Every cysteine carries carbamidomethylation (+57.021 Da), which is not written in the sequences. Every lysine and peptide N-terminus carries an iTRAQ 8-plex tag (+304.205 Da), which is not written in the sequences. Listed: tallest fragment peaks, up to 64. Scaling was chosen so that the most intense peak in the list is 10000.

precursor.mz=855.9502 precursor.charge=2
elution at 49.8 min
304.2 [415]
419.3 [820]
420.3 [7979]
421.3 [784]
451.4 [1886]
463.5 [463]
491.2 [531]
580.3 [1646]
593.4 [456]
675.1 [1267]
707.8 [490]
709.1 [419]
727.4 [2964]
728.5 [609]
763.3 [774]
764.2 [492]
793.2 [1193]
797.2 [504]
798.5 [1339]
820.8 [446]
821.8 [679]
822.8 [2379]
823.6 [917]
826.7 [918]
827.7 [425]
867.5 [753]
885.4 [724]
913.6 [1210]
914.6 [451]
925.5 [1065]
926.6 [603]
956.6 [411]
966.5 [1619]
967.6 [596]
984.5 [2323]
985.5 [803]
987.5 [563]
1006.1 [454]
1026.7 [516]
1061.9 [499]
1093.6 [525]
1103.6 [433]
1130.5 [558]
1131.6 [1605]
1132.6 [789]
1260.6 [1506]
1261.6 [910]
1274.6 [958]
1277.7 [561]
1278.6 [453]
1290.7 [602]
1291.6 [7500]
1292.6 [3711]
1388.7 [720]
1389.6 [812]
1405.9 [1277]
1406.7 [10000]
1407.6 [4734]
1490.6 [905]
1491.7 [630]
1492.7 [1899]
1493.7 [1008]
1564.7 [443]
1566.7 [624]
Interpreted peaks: nothing assigned
Putative IDs: unassigned
Neutral mass: 1709.886 Da

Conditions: The analysed material came from Rattus rattus. Recorded for this sample: material: INS-1E insulinoma cells; strain: INS-1E. Digestion protease: trypsin. Measured on LTQ Orbitrap Velos (CID). Fragments were measured at unit resolution, so match them within 0.5 m/z.